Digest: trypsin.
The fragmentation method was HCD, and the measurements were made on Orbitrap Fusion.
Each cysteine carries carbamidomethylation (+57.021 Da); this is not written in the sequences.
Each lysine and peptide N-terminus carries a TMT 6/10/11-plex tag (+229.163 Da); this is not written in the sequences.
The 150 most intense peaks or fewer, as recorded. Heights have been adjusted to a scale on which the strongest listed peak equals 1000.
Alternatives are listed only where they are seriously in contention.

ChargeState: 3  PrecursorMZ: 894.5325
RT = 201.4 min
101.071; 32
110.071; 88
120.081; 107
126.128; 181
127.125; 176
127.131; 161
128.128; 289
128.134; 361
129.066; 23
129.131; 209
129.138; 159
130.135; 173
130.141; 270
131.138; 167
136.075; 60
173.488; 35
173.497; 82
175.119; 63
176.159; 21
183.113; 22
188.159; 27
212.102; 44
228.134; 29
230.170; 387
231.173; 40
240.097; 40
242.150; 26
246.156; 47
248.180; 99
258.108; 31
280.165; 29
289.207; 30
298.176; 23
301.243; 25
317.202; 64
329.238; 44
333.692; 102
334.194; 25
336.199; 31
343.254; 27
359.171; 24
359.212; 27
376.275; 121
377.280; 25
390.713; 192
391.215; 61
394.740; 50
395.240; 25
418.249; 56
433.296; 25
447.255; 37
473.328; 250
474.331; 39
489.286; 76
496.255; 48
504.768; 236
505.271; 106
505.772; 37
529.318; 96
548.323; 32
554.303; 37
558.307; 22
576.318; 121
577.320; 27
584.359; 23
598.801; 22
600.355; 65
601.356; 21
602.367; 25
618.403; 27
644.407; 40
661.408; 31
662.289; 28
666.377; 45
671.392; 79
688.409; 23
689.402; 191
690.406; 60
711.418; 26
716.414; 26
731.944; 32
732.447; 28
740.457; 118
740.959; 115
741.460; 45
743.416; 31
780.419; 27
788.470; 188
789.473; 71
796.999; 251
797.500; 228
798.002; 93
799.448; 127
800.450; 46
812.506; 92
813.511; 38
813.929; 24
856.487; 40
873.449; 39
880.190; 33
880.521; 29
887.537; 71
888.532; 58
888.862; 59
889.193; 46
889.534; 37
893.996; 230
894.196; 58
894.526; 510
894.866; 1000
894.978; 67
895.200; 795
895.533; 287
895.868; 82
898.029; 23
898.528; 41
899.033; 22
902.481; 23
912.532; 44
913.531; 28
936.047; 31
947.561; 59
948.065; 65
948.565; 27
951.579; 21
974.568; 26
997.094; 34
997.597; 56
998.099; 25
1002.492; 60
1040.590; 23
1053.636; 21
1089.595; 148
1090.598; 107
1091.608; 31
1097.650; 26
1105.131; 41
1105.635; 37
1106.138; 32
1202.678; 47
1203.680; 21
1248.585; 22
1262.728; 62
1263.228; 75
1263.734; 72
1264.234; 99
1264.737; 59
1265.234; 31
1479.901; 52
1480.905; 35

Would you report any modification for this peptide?
Modifications to report: none.

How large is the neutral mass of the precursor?
The value is 2680.576 Da, the product of (m/z − 1.00728) and 3.

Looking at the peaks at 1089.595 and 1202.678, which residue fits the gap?
Gap 113.083: leucine or isoleucine (L/I), residue mass 113.084.

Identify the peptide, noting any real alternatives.
STASLVVSDIPTVLTRPLEPK
Posterior probability: 99%

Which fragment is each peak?
126.128 is reporter ion | 127.125 is reporter ion | 127.131 is reporter ion | 128.128 is reporter ion | 128.134 is reporter ion | 129.131 is reporter ion | 129.138 is reporter ion | 130.135 is reporter ion | 130.141 is reporter ion | 131.138 is reporter ion | 230.170 is cleaved tag | 231.173 is cleaved tag M+1 | 280.165 is internal-PTV-H2O | 289.207 is a(1) | 298.176 is internal-PTV | 317.202 is b(1) | 376.275 is y(1) | 377.280 is y(1) M+1 | 418.249 is b(2) | 473.328 is y(2) | 474.331 is y(2) M+1 | 489.286 is b(3) | 548.323 is a(4) | 558.307 is b(4)-H2O | 576.318 is b(4) | 577.320 is b(4) M+1 | 584.359 is y(3)-H2O | 602.367 is y(3) | 661.408 is a(5) | 671.392 is b(5)-H2O | 689.402 is b(5) | 690.406 is b(5) M+1 | 731.944 is y(11)-NH3²⁺ | 732.447 is y(11)-NH3²⁺ M+1 | 740.457 is y(11)²⁺ | 740.959 is y(11)²⁺ M+1 | 741.460 is y(11)²⁺ M+2 | 788.470 is b(6) | 789.473 is b(6) M+1 | 796.999 is y(12)²⁺ | 797.500 is y(12)²⁺ M+1 | 798.002 is y(12)²⁺ M+2 | 812.506 is y(5) | 813.511 is y(5) M+1 | 887.537 is b(7) | 894.526 is p³⁺ | 894.866 is p³⁺ M+1 | 895.200 is p³⁺ M+2 | 895.533 is p³⁺ M+3 | 898.029 is y(14)²⁺ | 898.528 is y(14)²⁺ M+1 | 899.033 is y(14)²⁺ M+2 | 947.561 is y(15)²⁺ | 948.065 is y(15)²⁺ M+1 | 948.565 is y(15)²⁺ M+2 | 951.579 is y(6)-NH3 | 974.568 is b(8) | 997.094 is y(16)²⁺ | 997.597 is y(16)²⁺ M+1 | 998.099 is y(16)²⁺ M+2 | 1053.636 is y(17)²⁺ | 1089.595 is b(9) | 1090.598 is b(9) M+1 | 1091.608 is b(9) M+2 | 1105.131 is b(19)²⁺ | 1105.635 is b(19)²⁺ M+1 | 1106.138 is b(19)²⁺ M+2 | 1202.678 is b(10) | 1203.680 is b(10) M+1 | 1479.901 is y(11) | 1480.905 is y(11) M+1

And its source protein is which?
Obscurin (OBSCN, A0A8W4FKS7), residues 2755 to 2775 (shared; other genes: 4).

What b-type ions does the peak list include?
b1, b2, b3, b4, b5, b6, b7, b8, b9, b10 and b19.

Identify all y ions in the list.
y1, y2, y3, y5, y11, y12, y14, y15, y16 and y17.